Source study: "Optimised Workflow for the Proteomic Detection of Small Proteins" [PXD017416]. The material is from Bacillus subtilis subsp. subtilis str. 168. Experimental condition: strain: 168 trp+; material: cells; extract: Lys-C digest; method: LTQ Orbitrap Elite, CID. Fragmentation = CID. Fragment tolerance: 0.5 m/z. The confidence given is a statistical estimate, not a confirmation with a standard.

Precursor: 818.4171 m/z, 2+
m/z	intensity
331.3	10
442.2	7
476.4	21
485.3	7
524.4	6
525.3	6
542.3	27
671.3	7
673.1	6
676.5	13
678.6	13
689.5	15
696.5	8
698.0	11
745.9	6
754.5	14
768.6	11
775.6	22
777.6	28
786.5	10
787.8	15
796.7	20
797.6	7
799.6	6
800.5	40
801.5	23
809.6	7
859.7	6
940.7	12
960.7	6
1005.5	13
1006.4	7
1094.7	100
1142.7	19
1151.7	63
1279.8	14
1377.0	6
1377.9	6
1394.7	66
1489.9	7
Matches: {"[+57.0215]-AIDQGPGYTSISLEK": "70%", "other": "30%"}
Explained peaks: y(4) at 476.4, b(4) at 485.3, b(5)-18 at 524.4, b(5) at 542.3, y(6) at 676.5, b(7) at 696.5, y(13)(2+) at 698.0, y(14)(2+) at 754.5, y(7) at 777.6, parent-18(2+) at 809.6, b(8) at 859.7, y(8) at 940.7, b(9) at 960.7, y(10) at 1094.7, b(11)-18 at 1142.7, y(11) at 1151.7, y(12) at 1279.8, y(13)-17 at 1377.9, y(13) at 1394.7